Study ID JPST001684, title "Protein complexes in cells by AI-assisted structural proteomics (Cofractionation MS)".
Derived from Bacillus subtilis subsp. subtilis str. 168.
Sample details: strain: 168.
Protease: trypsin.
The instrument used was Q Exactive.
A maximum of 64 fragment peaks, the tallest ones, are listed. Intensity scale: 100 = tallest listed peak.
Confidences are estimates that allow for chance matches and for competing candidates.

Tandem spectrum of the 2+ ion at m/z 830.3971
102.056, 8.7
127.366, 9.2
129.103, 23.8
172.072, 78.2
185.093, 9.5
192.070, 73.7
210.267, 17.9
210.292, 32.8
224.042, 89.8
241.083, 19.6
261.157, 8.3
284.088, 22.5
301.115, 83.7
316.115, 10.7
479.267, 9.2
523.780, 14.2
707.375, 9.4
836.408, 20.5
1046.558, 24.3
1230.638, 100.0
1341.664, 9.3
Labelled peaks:
mz,ion
261.157,y2
479.267,y4
707.375,y6
1046.558,y9
523.780,y9^2
1230.638,y11
172.072,b2
301.115,b3
129.103,y1-18
1341.664,y12-18
284.088,b3-17
185.093,internal PS
316.115,internal GEE
102.056,immonium E
Match: NGEEPSPIEVEAFNK
ID confidence: very strong
Formula: C72H110N18O27; Calculated monoisotopic mass: 1658.7788 Da; Mass error: +0.5 ppm; Intensity explained: 61%; Cleavages seen: 7 of 14; Precursor neutral mass: 1658.780 Da; Order not fixed by the main ion series: N1-G2, P5-S6, P7-E9, V10-E11, A12-F13, N14-K15